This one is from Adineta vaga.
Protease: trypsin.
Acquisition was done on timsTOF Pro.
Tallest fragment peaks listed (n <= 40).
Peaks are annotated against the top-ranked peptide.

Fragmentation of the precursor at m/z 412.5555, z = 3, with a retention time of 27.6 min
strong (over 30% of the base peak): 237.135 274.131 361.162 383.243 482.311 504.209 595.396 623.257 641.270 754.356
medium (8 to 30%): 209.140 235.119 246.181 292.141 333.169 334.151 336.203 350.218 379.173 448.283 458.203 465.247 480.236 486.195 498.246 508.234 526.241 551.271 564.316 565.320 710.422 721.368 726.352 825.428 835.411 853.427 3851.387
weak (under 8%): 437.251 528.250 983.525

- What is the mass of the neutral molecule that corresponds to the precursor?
  Take the m/z, subtract 1.00728, multiply what remains by 3, and you get 1234.645 Da.

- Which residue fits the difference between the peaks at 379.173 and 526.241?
  The gap comes to 147.068. The residue that fits is phenylalanine (F), residue mass 147.068.

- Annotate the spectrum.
  246.181 -> y2+ +VK | 383.243 -> y3+ +H | 482.311 -> y4+ +V | 595.396 -> y5+ +I | 710.422 -> y6+ +D | 235.119 -> b2+ +HP | 292.141 -> b3+ +G | 379.173 -> b4+ +S | 526.241 -> b5+ +F | 641.270 -> b6+ +D | 754.356 -> b7+ +I | 853.427 -> b8+ +V | 983.525 -> y9-H2O+ | 274.131 -> b3-H2O+ | 361.162 -> b4-H2O+ | 508.234 -> b5-H2O+ | 623.257 -> b6-H2O+ | 835.411 -> b8-H2O+ | 498.246 -> a5+ | 825.428 -> a8+ | 209.140 -> int VH-CO | 237.135 -> int VH | 336.203 -> int VHV | 350.218 -> int IVH | 465.247 -> int DIVH | 504.209 -> int PGSFD

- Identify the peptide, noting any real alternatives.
  1. HPGSFDIVHVK 99%

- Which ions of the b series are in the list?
  b2, b3, b4, b5, b6, b7 and b8.

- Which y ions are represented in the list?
  y2, y3, y4, y5 and y6.

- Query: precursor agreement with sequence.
  The calculated m/z comes out at 412.5559, for an error of -1.0 ppm.

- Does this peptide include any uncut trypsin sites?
  Missed sites: 0.